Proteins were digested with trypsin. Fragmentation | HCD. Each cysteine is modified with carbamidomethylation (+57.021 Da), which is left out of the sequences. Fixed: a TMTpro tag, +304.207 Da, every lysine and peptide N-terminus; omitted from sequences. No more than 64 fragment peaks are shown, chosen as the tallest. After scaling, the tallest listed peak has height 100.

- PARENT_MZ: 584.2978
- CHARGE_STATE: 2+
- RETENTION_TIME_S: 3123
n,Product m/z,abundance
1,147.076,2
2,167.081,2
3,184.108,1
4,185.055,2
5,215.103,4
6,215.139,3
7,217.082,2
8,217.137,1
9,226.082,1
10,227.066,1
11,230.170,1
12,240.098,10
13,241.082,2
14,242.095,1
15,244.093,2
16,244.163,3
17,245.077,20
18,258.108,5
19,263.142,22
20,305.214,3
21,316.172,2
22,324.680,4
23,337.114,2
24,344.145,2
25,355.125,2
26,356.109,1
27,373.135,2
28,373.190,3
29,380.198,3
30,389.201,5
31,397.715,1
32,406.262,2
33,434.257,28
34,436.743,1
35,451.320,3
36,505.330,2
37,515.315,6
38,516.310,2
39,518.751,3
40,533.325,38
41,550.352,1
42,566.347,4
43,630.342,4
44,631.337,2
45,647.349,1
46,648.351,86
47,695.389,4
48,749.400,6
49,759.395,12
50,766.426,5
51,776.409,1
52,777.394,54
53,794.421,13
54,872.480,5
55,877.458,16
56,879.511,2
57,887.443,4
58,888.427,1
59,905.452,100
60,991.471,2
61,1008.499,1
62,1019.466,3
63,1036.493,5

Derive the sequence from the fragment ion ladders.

The precursor ion (m/z 584.2978, charge 2+) has a neutral mass of 1166.581 Da.

b-ion series, N-terminus onward, starting at 1.007 (a proton):
b1 434.257: +433.250 = E with the terminal +304.21
b2 533.325: +99.068 = V
b3 648.351: +115.026 = D
b4 777.394: +129.043 = E
b5 905.452: +128.058 = Q
b6 1036.493: +131.041 = M
Final b -> MH+ less water: 113.08 = L/I

The peptide that matches is EVDEQML, with a calculated mass of 1166.581 Da. The ladders do not distinguish L from I.

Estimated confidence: near certain, 99%
Peak assignments:
ion	m/z
VD internal	215.103
DE-CO internal	217.082
DE-H2O internal	227.066
EQ-H2O internal	240.098
DE internal	245.077
EQ internal	258.108
y2	263.142
intact tag	305.214
VDE internal	344.145
DEQ-H2O internal	355.125
DEQ internal	373.135
y3-H2O	373.190
a1	406.262
b1	434.257
a2	505.330
b2-H2O	515.315
b2	533.325
b3-H2O	630.342
b3	648.351
a4	749.400
b4	777.394
a5	877.458
b5-H2O	887.443
b5-NH3	888.427
b5	905.452
a6	1008.499
b6-NH3	1019.466
b6	1036.493